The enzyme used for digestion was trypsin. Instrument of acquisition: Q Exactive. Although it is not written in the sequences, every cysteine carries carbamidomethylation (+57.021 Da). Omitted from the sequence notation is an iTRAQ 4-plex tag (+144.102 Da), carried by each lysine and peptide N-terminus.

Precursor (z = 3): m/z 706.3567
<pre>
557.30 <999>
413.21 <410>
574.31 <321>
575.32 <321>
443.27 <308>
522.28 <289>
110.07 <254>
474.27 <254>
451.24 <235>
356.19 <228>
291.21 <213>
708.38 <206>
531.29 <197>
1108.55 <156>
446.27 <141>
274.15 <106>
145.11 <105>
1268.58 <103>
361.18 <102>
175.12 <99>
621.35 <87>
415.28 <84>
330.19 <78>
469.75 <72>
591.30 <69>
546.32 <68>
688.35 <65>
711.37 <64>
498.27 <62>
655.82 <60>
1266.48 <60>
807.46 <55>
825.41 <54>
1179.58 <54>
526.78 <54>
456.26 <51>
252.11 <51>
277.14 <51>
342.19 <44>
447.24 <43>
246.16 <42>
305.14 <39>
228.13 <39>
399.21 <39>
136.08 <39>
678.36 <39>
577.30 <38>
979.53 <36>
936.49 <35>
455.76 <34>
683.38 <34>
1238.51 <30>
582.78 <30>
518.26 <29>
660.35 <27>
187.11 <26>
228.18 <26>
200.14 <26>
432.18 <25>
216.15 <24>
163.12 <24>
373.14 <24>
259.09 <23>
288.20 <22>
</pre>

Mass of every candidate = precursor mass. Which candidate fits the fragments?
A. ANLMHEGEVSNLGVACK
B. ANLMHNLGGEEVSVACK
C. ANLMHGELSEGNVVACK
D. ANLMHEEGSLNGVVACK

Candidate B, ANLMHNLGGEEVSVACK. The b and y ions that match come to 11 for A, 21 for B, 10 for C and 10 for D.

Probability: 90%
Fragment assignments:
b6^2: 413.21
b4: 574.31
b3: 443.27
y3: 522.28
immonium H: 110.07
y2: 451.24
b5^2: 356.19
y1: 291.21
y5: 708.38
intact tag: 145.11
y4: 621.35
a3: 415.28
b2: 330.19
b7^2: 469.75
b10^2: 591.30
a4: 546.32
b5: 711.37
b8^2: 498.27
b11^2: 655.82
y6: 807.46
b6: 825.41
y10: 1179.58
b9^2: 526.78
int HN: 252.11
int NL: 228.13
y7: 936.49
a5: 683.38
b10-NH3^2: 582.78
b9-NH3^2: 518.26
int VS: 187.11
int NL-CO: 200.14
b1: 216.15
int GGEE: 373.14
int EE: 259.09